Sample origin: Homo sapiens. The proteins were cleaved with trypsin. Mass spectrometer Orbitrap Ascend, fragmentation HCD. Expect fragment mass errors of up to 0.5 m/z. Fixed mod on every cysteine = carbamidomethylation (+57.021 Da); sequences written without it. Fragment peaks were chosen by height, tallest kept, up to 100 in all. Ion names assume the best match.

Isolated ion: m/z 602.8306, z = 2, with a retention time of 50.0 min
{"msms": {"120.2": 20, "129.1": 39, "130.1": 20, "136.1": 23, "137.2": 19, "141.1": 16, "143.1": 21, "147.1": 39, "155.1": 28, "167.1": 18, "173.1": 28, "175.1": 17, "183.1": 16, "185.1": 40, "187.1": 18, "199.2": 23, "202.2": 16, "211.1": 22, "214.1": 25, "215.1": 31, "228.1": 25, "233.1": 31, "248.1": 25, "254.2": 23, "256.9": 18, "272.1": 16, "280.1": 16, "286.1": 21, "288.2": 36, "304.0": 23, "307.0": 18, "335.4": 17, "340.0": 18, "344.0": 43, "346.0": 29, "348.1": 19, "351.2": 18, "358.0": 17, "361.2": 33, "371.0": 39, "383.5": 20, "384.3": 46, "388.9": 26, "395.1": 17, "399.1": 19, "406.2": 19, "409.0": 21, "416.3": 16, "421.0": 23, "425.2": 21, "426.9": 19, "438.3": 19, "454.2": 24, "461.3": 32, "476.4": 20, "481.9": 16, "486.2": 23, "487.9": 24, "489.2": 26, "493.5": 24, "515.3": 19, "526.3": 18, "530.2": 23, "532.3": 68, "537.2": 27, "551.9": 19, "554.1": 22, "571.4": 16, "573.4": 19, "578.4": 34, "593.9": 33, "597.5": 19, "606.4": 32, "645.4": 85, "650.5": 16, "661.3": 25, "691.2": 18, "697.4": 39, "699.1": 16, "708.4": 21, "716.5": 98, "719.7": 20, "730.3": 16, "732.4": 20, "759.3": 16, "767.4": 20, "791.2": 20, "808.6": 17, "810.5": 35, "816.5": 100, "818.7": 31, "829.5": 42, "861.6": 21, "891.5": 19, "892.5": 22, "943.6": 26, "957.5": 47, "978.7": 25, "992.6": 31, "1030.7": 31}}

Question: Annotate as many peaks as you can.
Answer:
  185.1 y1 +R(+10.01)
  461.3 y3 +LY
  532.3 y4 +A
  645.4 y5 +L
  716.5 y6 +A
  829.5 y7 +L
  943.6 y8 +N
  1030.7 y9 +S
  175.1 b2 +SS
  489.2 b5 +SNL
  167.1 y1-H2O
  515.3 y4-NH3
  147.1 a2
  348.1 y2 or a4
  593.9 precursor-H2O++
  136.1 imm. Y

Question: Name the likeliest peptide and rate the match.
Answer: SSSNLALALYR(+10.01)
Conf.: confident

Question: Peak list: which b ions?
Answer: b2 and b5.

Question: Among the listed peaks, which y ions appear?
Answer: y1, y3, y4, y5, y6, y7, y8 and y9.

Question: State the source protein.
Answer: Carboxypeptidase D (CPD, O75976), residues 922 to 932.

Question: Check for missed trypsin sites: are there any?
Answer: No site was missed.